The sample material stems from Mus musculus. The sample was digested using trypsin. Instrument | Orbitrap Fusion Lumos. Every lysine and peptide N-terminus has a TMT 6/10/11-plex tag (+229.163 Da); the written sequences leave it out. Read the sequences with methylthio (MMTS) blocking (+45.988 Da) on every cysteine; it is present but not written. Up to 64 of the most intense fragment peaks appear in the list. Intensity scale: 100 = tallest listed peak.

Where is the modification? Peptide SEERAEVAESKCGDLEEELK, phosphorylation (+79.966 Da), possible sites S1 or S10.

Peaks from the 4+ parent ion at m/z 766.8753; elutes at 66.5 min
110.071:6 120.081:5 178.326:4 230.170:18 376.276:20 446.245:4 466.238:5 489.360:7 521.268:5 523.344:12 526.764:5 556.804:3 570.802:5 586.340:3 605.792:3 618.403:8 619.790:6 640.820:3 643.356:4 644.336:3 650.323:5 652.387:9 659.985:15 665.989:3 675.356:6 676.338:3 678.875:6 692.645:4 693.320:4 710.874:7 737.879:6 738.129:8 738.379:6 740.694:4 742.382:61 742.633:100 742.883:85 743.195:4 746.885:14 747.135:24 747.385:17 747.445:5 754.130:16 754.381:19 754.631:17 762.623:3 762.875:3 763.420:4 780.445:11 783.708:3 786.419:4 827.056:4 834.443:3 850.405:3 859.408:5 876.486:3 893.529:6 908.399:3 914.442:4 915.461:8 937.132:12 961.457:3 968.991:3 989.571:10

Modification site S10, peptide SEERAEVAES[Phospho]KCGDLEEELK. S10 accounts for b2 at 446.245 and b6++ at 466.238, which S1 cannot do.

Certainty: 99%
Fragment assignments: 376.276 is y1 +K | 489.360 is y2 +L | 618.403 is y3 +E | 747.445 is y4 +E | 876.486 is y5 +E | 989.571 is y6 +L | 834.443 is y10++ | 446.245 is b2 +SE | 466.238 is b6++ | 692.645 is b14+++ | 968.991 is y13-H3PO4++ | 914.442 is b6-NH3 | 650.323 is b10-H3PO4++ | 742.382 is prec-H3PO4++++ | 762.623 is prec-NH3++++ | 230.170 is intact tag | 742.633 is prec-H3PO4++++ M+1 | 742.883 is prec-H3PO4++++ M+2 | 762.875 is prec-NH3++++ M+1